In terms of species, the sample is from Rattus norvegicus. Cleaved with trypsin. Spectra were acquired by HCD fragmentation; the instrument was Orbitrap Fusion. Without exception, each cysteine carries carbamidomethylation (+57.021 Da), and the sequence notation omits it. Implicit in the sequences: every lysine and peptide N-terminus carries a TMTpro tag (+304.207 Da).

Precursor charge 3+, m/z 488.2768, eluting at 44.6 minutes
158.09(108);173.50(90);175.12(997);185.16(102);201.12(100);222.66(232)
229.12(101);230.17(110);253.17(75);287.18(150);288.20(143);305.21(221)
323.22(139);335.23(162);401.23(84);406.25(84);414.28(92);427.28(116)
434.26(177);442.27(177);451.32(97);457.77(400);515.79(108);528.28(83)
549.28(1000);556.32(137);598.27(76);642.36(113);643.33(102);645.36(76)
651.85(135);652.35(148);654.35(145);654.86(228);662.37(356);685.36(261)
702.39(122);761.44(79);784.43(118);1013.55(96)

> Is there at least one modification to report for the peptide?
Negative.

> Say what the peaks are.
175.12 [y1 +R] | 222.66 [y3(2+) +IR] | 287.18 [y4(2+) +E] | 702.39 [y5 +E] | 401.23 [y6(2+) +V] | 457.77 [y7(2+) +L] | 434.26 [b1 +E] | 549.28 [b2 +D] | 662.37 [b3 +L] | 761.44 [b4 +V] | 158.09 [y1-17] | 427.28 [y3-17] | 556.32 [y4-17] | 685.36 [y5-17] | 784.43 [y6-17] | 201.12 [int DL-28] | 229.12 [int DL] | 528.28 [int EEIR] | 305.21 [tag ion]

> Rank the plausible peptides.
- EDLVEEIRR | 99%

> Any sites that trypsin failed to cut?
1, namely after R8.

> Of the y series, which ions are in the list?
y1, y3, y4, y5, y6 and y7.

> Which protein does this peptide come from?
Histidine--tRNA ligase, cytoplasmic (Hars1, Q4QQV4), residues 492 to 500; it is shared, with other genes numbering 1.

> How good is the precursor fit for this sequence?
Using the theoretical m/z of 488.2777, one obtains an error of -1.8 ppm.